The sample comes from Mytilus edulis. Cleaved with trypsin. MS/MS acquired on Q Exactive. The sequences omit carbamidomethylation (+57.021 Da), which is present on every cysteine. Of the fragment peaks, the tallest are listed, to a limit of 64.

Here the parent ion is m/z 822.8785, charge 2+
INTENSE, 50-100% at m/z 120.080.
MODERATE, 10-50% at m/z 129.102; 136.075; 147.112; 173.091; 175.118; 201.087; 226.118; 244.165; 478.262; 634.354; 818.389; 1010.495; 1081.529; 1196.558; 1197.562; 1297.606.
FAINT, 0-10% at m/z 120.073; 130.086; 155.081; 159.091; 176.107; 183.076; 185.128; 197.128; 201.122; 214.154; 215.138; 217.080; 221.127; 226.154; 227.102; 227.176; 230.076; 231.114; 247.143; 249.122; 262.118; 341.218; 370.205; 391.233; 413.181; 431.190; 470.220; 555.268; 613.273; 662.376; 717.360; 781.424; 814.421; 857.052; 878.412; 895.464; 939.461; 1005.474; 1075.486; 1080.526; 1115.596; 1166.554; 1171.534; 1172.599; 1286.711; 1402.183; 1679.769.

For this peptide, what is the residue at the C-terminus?
Lysine (K)

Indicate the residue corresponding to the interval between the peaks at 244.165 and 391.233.
The gap comes to 147.068. The residue that fits is phenylalanine (F), residue mass 147.068.

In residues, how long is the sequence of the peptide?
Peptide length = 15 residues.

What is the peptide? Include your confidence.
EAFTDADNFGVSFPK (prob. 99%)

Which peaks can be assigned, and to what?
147.11 = y1, 244.17 = y2, 391.23 = y3, 478.26 = y4, 634.35 = y6, 781.42 = y7, 895.46 = y8, 1010.50 = y9, 1081.53 = y10, 1196.56 = y11, 1297.61 = y12, 201.09 = b2, 129.10 = y1-H2O, 130.09 = y1-NH3, 226.15 = y2-H2O, 183.08 = b2-H2O, 431.19 = b4-H2O, 173.09 = a2, 217.08 = internal-TD, 221.13 = internal-FT-CO, 230.08 = internal-DN, 231.11 = internal-FT-H2O, 249.12 = internal-FT, 262.12 = internal-NF, 120.08 = F immonium, 1197.56 = y11 M+1

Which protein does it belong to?
Phospholipid scramblase (MEDL_26942, A0A8S3S7P0), residues 289 to 303.

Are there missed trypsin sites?
There are none.

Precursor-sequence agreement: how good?
Calc. m/z 822.8807, error -2.6 ppm.

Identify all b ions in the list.
b2.